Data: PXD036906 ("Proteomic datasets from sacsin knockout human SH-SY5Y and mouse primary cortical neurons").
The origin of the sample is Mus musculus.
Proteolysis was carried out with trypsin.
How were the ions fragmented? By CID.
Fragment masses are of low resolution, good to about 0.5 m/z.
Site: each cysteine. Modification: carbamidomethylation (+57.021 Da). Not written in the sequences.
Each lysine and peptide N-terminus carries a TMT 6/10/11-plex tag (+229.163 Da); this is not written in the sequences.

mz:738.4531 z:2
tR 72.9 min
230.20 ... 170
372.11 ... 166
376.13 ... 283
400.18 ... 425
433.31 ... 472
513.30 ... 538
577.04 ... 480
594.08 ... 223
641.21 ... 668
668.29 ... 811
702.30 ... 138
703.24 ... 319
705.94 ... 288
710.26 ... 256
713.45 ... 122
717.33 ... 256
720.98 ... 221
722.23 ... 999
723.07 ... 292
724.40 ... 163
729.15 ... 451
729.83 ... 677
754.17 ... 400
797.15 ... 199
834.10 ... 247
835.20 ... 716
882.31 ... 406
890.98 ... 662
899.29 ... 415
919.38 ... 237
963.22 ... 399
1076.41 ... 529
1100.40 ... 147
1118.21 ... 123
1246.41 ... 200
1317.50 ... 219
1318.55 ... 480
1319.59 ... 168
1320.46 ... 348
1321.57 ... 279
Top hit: GLLQLQW(+31.99)K - 0.90
PTMs: dioxidation on W7 | Chemical formula: C63[13C]8H116N14[15N]2O17 | Monoisotopic mass: 1474.8913 Da | Error: +0.2 ppm | Intensity explained: 46% | Cleavages seen: 6 of 7 | Stretches of unproven order: G1-L2
Peak assignments: y1 (376.13); y2 (594.08); y3 (722.23); y4 (835.20); y5 (963.22); y6 (1076.41); b2 (400.18); b3 (513.30); b4 (641.21); b5 (754.17); b6 (882.31); b7 (1100.40); a2 (372.11); prec-18^2 (729.15); y3 iso1 (723.07)